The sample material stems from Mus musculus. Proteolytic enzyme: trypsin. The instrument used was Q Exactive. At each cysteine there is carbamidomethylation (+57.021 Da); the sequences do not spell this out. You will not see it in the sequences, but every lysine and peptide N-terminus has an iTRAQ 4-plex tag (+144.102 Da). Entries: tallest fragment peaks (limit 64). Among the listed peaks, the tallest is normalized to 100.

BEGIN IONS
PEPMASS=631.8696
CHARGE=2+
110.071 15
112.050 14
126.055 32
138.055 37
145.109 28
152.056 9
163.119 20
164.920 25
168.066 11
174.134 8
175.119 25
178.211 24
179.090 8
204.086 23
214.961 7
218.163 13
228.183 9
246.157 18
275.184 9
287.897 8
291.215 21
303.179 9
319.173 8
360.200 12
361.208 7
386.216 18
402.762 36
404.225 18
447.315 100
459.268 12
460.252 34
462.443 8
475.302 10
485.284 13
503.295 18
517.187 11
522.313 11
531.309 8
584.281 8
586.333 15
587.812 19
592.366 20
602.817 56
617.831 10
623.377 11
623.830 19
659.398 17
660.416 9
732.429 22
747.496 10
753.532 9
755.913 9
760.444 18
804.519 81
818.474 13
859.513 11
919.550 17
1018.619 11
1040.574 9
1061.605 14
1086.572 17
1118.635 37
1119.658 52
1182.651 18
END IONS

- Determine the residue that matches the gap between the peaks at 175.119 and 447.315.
  Delta = 272.196; match: lysine (K) with an iTRAQ 4-plex tag (residue mass 272.197).

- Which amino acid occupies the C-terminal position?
  Arginine, i.e. R.

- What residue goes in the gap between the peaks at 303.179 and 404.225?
  Peak-to-peak difference 101.046; matches threonine (T), residue mass 101.048.

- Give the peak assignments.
  175.119 is y1, 447.315 is y2, 659.398 is y4, 760.444 is y5, 859.513 is y6, 1061.605 is y8, 531.309 is y8^2+, 303.179 is b2, 404.225 is b3, 503.295 is b4, 386.216 is b3-H2O, 485.284 is b4-H2O, 586.333 is b5-H2O, 174.134 is a1, 275.184 is a2, 475.302 is a4, 145.109 is intact tag

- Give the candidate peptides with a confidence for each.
  GTTVTPDKR (confident, 99%)

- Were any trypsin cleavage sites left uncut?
  Yes: after K8 (1 in all).